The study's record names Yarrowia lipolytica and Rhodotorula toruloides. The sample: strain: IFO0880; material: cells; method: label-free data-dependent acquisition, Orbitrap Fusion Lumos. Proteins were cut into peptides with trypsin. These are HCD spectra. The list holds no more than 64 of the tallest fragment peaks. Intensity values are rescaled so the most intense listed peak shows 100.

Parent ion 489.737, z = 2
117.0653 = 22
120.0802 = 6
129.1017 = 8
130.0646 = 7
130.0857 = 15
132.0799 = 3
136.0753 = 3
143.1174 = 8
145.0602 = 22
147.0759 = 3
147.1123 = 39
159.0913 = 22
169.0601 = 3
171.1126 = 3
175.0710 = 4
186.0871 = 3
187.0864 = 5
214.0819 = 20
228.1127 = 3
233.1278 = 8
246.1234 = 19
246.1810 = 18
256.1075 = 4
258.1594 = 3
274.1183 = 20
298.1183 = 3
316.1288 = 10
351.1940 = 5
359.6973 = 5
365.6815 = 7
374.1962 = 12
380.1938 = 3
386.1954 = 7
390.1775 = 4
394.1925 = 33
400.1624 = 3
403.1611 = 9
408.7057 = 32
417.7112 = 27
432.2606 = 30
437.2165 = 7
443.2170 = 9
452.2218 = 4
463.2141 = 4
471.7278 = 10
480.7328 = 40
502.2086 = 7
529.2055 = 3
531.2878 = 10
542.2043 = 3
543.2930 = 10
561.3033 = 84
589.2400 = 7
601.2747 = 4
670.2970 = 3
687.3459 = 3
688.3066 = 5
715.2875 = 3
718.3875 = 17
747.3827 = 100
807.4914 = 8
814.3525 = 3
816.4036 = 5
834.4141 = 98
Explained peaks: 147.1123 is y1 +K | 246.1810 is y2 +V | 432.2606 is y3 +W | 561.3033 is y4 +E | 747.3827 is y5 +W | 374.1962 is y5²⁺ | 834.4141 is y6 +S | 417.7112 is y6²⁺ | 145.0602 is b2 +GS | 129.1017 is y1-H2O | 130.0857 is y1-NH3 | 543.2930 is y4-H2O | 365.6815 is y5-NH3²⁺ | 816.4036 is y6-H2O | 408.7057 is y6-H2O²⁺ | 452.2218 is y7-H2O²⁺ | 214.0819 is b3-H2O | 400.1624 is b4-H2O | 529.2055 is b5-H2O | 715.2875 is b6-H2O | 814.3525 is b7-H2O | 117.0653 is a2 | 480.7328 is p-H2O²⁺ | 147.0759 is int(SS-CO) | 175.0710 is int(SS) | 246.1234 is int(SW-CO) | 256.1075 is int(SW-H2O) | 274.1183 is int(SW) | 298.1183 is int(WE-H2O) | 316.1288 is int(WE) | 403.1611 is int(SWE) | 502.2086 is int(WEW) | 589.2400 is int(SWEW) | 601.2747 is int(WEWV) | 159.0913 is W immonium
Potential peptides:
  GSSWEWVK (very strong)
Monoisotopic mass: 977.4607 Da | Matched intensity: 79% | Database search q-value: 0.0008 | Precursor neutral mass: 977.459 Da